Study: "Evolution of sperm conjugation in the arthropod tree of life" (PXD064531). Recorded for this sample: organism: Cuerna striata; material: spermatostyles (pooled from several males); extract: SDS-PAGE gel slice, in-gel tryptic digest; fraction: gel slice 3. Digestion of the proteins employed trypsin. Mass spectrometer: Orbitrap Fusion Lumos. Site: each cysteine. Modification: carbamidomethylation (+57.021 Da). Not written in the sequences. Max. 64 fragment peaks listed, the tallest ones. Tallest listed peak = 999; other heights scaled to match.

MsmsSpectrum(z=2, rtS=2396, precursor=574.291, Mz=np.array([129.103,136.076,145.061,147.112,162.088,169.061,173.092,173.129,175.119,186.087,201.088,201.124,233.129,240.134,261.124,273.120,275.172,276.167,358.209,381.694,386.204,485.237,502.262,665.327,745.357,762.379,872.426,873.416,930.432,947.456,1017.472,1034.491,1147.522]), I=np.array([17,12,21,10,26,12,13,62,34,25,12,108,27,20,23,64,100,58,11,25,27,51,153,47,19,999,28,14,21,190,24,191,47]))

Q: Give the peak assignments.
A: 136.08 is Y immonium, 145.06 is int(SG), 173.13 is a(2), 175.12 is y(1), 186.09 is int(GQ), 201.12 is b(2), 233.13 is int(PY-CO), 240.13 is b(3)-H2O, 261.12 is int(PY), 273.12 is int(SGQ), 276.17 is y(2), 358.21 is a(4), 381.69 is y(6)++, 386.20 is b(4), 485.24 is y(4)-NH3, 502.26 is y(4), 665.33 is y(5), 745.36 is y(6)-NH3, 762.38 is y(6), 873.42 is y(7)-NH3, 930.43 is y(8)-NH3, 947.46 is y(8), 1017.47 is y(9)-NH3, 1034.49 is y(9)

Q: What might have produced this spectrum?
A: ISGQPYPETR
Certainty: firm, 99%
Could also be: none close

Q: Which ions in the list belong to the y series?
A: y1, y2, y4, y5, y6, y8 and y9.

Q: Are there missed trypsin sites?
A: None were missed.

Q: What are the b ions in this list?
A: b2 and b4.